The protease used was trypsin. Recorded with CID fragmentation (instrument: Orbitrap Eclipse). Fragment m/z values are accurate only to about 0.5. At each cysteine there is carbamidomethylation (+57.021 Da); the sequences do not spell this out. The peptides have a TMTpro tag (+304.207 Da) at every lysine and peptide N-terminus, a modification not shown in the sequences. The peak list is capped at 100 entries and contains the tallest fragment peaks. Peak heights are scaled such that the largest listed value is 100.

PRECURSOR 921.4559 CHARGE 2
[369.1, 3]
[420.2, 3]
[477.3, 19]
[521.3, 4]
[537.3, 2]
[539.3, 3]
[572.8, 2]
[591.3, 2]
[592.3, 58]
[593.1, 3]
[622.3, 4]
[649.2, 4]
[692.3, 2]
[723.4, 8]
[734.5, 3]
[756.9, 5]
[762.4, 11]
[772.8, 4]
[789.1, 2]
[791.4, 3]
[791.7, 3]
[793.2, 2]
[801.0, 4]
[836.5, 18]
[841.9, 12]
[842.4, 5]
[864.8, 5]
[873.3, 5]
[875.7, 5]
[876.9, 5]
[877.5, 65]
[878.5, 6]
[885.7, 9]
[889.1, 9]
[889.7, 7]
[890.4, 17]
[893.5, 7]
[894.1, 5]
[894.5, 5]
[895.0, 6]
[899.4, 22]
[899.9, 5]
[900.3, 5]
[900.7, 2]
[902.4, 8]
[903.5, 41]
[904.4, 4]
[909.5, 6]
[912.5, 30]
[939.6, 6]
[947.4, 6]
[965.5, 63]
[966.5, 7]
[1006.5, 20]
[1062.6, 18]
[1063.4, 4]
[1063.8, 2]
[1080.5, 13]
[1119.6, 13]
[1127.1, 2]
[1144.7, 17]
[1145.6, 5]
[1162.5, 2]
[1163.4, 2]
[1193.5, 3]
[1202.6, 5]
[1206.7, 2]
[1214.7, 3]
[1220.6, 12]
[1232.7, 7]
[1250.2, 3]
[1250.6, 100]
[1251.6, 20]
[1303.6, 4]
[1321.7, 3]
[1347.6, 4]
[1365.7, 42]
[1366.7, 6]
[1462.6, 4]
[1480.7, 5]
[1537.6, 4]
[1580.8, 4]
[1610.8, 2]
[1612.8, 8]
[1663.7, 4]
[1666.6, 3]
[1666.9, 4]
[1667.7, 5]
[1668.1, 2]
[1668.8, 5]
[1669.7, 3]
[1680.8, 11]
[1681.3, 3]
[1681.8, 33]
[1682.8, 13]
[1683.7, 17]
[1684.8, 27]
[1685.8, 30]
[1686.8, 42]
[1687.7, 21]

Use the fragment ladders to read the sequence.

The precursor ion (m/z 921.4559, charge 2+) has a neutral mass of 1840.897 Da.

Take water plus a proton (19.018) as the start and read the y series from the C-terminus:
y ion 420.2: +401.2 = an open gap
y ion 521.3: +101.1 = T
y ion 622.3: +101.0 = T
y ion 723.4: +101.1 = T
y ion 836.5: +113.1 = L/I
y ion 965.5: +129.0 = E
y ion 1080.5: +115.0 = D
y ion 1250.6: +170.1 = a gap, perhaps A + V, or G + L/I
y ion 1365.7: +115.1 = D
y ion 1480.7: +115.0 = D
Difference between MH+ and the last y ion: 361.2 = G with the terminal +304.21

b series | from N-terminus | start H+ (1.007):
b2 477.3: +476.3 = a gap, perhaps A + T, or D + G, after taking off the terminal +304.21
b3 592.3: +115.0 = D
b5 762.4: +170.1 = a gap, perhaps A + V, or G + L/I
b6 877.5: +115.1 = D
b7 1006.5: +129.0 = E
b8 1119.6: +113.1 = L/I
b9 1220.6: +101.0 = T
b10 1321.7: +101.1 = T
b ion 1580.8: +259.1 = a gap, perhaps C(+57.02) + V, or M + Q
b ion 1667.7: +86.9 = S
Remaining mass between the last b ion and MH+ - H2O: 156.2 = R

From b 1580.8, y 420.2 and the neutral mass: 158.1 = a gap, perhaps A + S, or G + T

From these steps alone: GDD(170.1 Da)DELTTT(158.1 Da)SR. Leu and Ile weigh the same, so both are written L.

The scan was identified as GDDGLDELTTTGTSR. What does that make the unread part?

Gap 170.1 -> GL (170.106)
Gap 158.1 -> GT (158.069)
Peptide mass: 1840.898 Da (calculated).

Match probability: 0.99
Marked peaks:
420.2 → y4
521.3 → y5
622.3 → y6
723.4 → y7
836.5 → y8
965.5 → y9
1080.5 → y10
1250.6 → y12
1365.7 → y13
1480.7 → y14
477.3 → b2
592.3 → b3
762.4 → b5
877.5 → b6
1006.5 → b7
1119.6 → b8
1220.6 → b9
1321.7 → b10
1580.8 → b13
1667.7 → b14
1062.6 → y10-H2O
1232.7 → y12-H2O
1202.6 → b9-H2O
1303.6 → b10-H2O
734.5 → a5
912.5 → precursor-H2O^2
878.5 → b6+i
966.5 → y9+i
1063.4 → y10-H2O+i
1251.6 → y12+i
1366.7 → y13+i